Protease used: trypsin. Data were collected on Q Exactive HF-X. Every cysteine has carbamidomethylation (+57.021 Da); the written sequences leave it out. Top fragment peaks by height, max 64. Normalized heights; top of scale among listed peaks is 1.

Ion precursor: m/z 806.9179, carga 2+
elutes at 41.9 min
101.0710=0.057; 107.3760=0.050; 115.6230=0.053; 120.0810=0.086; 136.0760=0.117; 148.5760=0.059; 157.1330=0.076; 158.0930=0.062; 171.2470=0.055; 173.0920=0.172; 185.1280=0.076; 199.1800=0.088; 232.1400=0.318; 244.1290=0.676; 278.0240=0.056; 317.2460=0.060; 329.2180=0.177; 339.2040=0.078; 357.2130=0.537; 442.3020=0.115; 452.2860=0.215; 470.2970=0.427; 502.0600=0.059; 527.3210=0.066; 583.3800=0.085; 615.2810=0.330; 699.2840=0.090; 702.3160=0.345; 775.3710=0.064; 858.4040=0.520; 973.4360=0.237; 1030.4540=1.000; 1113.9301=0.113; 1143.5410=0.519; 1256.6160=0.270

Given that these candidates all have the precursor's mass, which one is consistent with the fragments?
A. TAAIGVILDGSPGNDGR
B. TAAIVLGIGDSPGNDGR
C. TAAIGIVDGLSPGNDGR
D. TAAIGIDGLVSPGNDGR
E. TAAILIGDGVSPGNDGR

E. Matches among the b and y ions: 7 for A, 7 for B, 8 for C, 8 for D and 13 for E.

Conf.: almost certain, 99%
Fragment annotation:
232.1400	y2+
615.2810	y6+
702.3160	y7+
858.4040	y9+
973.4360	y10+
1030.4540	y11+
1143.5410	y12+
1256.6160	y13+
173.0920	b2+
244.1290	b3+
357.2130	b4+
470.2970	b5+
583.3800	b6+
158.0930	y1-NH3+
339.2040	b4-H2O+
452.2860	b5-H2O+
329.2180	a4+
442.3020	a5+
157.1330	internal-AI-CO
185.1280	internal-AI